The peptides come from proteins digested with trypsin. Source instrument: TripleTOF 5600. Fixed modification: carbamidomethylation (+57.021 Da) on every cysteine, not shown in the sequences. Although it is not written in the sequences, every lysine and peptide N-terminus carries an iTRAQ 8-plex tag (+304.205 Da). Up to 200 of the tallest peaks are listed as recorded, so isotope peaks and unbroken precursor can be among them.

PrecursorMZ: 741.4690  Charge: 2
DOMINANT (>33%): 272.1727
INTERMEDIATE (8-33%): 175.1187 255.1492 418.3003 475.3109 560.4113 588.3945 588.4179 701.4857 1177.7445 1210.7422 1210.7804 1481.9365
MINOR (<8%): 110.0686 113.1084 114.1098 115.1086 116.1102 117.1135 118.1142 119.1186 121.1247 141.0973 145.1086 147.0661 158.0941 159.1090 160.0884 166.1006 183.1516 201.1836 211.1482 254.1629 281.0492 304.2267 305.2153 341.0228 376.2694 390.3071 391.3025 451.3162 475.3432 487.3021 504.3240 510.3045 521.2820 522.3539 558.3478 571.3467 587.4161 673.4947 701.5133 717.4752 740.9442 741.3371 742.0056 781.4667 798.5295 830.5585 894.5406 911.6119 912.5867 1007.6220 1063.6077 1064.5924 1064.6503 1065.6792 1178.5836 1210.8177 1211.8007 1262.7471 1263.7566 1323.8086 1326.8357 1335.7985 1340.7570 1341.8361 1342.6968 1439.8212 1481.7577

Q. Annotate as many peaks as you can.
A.
- y1, 175.12
- y2, 272.17
- y7, 781.47
- y8, 894.54
- y9, 1007.62
- y9++, 504.32
- y10, 1064.65
- b1, 418.30
- b2, 475.31
- b3, 588.39
- b4, 701.49
- b5, 798.53
- b6, 911.61
- b9, 1210.78
- y1-NH3, 158.09
- y2-H2O, 254.16
- y2-NH3, 255.15
- a1, 390.31
- a3, 560.41
- a4, 673.49
- precursor, 1481.94
- intact tag, 305.22
- tag reporter, 113.11
- tag reporter, 114.11
- tag reporter, 115.11
- tag reporter, 116.11
- tag reporter, 117.11
- tag reporter, 118.11
- tag reporter, 119.12

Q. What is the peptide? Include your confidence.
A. LGLIPILADPR
Confidence in the match: 99%
Other candidates: nothing close

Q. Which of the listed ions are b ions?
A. b1, b2, b3, b4, b5, b6 and b9.

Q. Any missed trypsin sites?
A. No missed cleavages.

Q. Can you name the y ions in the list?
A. y1, y2, y7, y8, y9 and y10.